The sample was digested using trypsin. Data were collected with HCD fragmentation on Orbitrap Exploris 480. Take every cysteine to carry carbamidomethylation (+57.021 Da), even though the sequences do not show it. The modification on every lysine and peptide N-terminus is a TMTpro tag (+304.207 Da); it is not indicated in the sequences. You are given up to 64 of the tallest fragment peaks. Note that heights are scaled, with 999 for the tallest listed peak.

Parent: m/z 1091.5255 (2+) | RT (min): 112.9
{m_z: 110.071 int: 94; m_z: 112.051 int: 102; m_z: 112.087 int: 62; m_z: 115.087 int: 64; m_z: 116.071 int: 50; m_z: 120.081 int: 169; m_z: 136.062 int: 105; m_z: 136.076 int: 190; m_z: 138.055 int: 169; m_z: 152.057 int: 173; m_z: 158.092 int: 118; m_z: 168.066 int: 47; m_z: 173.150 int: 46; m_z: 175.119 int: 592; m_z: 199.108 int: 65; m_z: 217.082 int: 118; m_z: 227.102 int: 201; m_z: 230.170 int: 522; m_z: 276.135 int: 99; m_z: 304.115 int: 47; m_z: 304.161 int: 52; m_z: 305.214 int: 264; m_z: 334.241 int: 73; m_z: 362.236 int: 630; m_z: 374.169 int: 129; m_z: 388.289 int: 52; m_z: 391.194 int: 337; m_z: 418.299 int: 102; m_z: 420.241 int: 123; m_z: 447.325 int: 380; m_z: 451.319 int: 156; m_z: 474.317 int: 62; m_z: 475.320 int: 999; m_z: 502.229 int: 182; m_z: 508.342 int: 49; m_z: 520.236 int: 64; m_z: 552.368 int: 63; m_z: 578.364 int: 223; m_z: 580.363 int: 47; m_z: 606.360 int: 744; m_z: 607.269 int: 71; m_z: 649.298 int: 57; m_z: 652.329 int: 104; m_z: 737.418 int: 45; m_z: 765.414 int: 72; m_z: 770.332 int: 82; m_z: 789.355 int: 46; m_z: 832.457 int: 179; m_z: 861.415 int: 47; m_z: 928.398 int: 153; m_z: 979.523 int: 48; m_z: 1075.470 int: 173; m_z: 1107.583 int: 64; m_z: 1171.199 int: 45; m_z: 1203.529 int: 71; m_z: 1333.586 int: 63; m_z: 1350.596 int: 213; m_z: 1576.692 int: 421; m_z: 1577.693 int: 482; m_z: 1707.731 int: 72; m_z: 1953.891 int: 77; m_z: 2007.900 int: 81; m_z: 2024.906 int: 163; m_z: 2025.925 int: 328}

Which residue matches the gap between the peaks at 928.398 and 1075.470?
Taking the difference yields 147.072, in agreement with phenylalanine (F), residue mass 147.068.

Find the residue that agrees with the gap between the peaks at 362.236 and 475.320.
The interval measures 113.084 and matches leucine or isoleucine (L/I), residue mass 113.084.

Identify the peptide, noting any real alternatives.
GLMPEFQFGTYSESER
Reliability: almost certain, 99%
Other possibilities: none

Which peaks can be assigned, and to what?
Imm-R-17 112.087
Imm-F 120.081
Imm-Y 136.076
y(1)-17 158.092
y(1) 175.119
internal PE-28 199.108
internal SE 217.082
internal PE 227.102
internal FQ 276.135
internal SES 304.115
y(2) 304.161
tag ion 305.214
a(1) 334.241
b(1) 362.236
y(3)-17 374.169
y(3) 391.194
a(2) 447.325
b(2) 475.320
y(4)-18 502.229
y(4) 520.236
a(3) 578.364
b(3) 606.360
y(5) 607.269
internal PEFQF 649.298
y(6) 770.332
b(5) 832.457
y(8) 928.398
b(6) 979.523
y(9) 1075.470
b(7) 1107.583
y(10) 1203.529
y(11) 1350.596
y(13) 1576.692
y(13) M+1 1577.693
y(14) 1707.731

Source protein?
Lipid scramblase CLPTM1L (CLPTM1L, Q96KA5), residues 376 to 391.

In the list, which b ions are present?
b1, b2, b3, b5, b6 and b7.